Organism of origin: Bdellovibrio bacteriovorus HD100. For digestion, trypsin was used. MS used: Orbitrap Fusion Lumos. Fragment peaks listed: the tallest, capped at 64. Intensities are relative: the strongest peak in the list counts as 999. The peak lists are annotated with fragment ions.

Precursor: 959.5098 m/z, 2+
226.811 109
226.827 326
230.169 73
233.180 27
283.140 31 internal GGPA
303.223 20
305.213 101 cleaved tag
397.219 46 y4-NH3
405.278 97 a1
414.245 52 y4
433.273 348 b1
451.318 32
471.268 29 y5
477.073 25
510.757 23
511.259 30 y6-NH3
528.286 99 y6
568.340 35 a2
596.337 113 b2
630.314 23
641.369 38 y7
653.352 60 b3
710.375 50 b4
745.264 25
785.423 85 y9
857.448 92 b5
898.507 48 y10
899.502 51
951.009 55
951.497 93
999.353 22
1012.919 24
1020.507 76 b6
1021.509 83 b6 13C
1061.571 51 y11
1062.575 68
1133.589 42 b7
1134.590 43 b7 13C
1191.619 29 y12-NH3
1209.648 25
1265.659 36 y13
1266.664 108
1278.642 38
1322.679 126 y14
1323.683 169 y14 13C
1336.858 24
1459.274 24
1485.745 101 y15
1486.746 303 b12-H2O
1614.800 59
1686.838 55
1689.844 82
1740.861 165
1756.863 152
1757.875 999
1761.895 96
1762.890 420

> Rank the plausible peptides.
#1 (tmtpro)-QYGGFYLGSIGGPAAR: 0.99

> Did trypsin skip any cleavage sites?
Zero missed sites.

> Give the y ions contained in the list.
y4, y5, y6, y7, y9, y10, y11, y13, y14 and y15.

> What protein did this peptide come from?
Fumarate hydratase class I (fumB, Q6ML67), residues 545 to 560.

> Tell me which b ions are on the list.
b1, b2, b3, b4, b5, b6 and b7.